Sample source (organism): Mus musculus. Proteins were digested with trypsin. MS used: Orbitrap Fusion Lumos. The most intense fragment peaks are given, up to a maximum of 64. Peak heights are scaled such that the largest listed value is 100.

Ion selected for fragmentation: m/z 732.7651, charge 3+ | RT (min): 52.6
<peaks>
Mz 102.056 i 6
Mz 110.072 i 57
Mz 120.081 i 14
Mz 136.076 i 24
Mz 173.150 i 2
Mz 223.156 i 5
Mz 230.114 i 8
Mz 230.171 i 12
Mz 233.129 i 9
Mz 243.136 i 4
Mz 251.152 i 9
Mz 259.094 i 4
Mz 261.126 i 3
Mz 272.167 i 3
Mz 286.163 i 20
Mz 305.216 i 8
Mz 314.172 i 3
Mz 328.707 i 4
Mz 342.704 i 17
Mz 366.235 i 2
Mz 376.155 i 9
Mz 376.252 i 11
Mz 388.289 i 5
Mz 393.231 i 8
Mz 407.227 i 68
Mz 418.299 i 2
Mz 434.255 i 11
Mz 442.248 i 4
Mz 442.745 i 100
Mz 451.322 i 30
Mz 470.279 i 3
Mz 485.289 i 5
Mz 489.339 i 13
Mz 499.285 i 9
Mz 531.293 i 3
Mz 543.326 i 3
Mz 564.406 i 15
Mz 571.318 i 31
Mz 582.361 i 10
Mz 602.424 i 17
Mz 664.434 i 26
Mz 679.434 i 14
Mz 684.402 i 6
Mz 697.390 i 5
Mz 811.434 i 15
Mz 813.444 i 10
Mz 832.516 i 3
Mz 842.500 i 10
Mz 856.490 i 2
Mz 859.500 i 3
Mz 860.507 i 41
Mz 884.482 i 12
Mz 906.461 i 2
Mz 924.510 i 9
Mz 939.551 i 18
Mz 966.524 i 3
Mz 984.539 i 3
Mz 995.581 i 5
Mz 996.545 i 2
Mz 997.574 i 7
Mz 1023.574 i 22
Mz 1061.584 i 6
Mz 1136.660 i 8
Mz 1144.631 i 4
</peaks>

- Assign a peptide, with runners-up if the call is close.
  [TMTpro]-EHLEALFLPYDLK[TMTpro], 0.90

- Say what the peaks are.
  102.056: imm(E) | 110.072: imm(H) | 120.081: imm(F) | 136.076: imm(Y) | 223.156: internal HL-CO | 233.129: internal PY-CO | 243.136: internal LE | 251.152: internal HL | 261.126: internal PY | 286.163: b2++ | 305.216: cleaved tag | 314.172: internal LEA | 342.704: b3++ | 376.155: internal PYD | 407.227: b4++ | 434.255: b1+ | 442.745: b5++ | 451.322: y1+ | 470.279: y5++ | 499.285: b6++ | 543.326: a2+ | 564.406: y2+ | 571.318: b2+ | 679.434: y3+ | 684.402: b3+ | 813.444: b4+ | 842.500: y4+ | 856.490: a5+ | 884.482: b5+ | 939.551: y5+ | 997.574: b6+ | 1144.631: b7+
Looks chimeric with: [TMTpro]-AIIEEYLHLNDMK[TMTpro], 3+, precursor 733.08. Ions: 489.339: b2+ | 582.361: y2+ | 602.424: b3+ | 697.390: y3+ | 811.434: y4+ | 860.507: b5+ | 1023.574: b6+ | 1061.584: y6+ | 1136.660: b7+